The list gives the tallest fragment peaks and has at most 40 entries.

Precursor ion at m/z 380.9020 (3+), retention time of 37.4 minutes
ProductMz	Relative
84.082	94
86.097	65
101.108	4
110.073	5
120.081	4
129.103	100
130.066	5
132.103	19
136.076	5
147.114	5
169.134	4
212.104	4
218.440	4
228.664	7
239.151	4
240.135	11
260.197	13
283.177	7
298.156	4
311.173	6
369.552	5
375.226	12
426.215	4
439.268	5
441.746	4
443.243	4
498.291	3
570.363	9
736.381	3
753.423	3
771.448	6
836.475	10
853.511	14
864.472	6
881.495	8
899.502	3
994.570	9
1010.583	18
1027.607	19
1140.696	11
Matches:
1. KQWKGGPVKI - 99%
PTMs: none
Monoisotopic mass: 1139.6815 Da
Mass error: +2.3 ppm
Explained intensity: 56%
Protein match: E3 ubiquitin-protein ligase TRIP12 (TRIP12, Q14669)
Organism: Homo sapiens
Neutral mass: 1139.684 Da
Stretches of unproven order: K1-W3, P7-V8
Peak labels: y1 132.103 | y2 260.197 | y4++ 228.664 | y6 570.363 | b3 443.243 | b8 881.495 | y9-NH3++ 498.291 | b2-H2O 239.151 | b2-NH3 240.135 | b3-NH3 426.215 | b8-NH3 864.472 | a1 101.108 | a8 853.511 | precursor-NH3+++ 375.226 | precursor 1140.696 | GGP internal 212.104 | GGPV internal 311.173 | imm K-NH3 84.082 | imm L/I 86.097

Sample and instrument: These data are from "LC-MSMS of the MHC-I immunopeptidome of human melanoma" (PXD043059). Sample: Homo sapiens. Conditions of this sample: extract: MHC class I immunoprecipitated peptides. A protease was not used on the sample before the peptides were measured. MS/MS acquired on orbitrap.